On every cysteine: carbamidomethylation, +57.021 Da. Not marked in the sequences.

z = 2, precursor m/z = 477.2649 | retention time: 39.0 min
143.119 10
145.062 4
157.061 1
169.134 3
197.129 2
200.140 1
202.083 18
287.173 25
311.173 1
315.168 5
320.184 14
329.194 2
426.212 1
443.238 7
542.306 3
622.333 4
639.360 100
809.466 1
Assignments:
y6 639.360
a4 287.173
b3 202.083
y6²⁺ 320.184
y4 443.238
b4 315.168
y6-NH3 622.333
b2 145.062
y5 542.306
internal-PV-CO 169.134
internal-PV 197.129
y3 329.194
y4-NH3 426.212
internal-PVN 311.173
y8 809.466
Sequence: SGGIPVNGPR - 99%
Mods: none; Theoretical neutral mass: 952.5090 Da; Order taken from the database: S1-G2, G8-R10

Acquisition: The biological material was derived from Homo sapiens. Precursors were fragmented using HCD.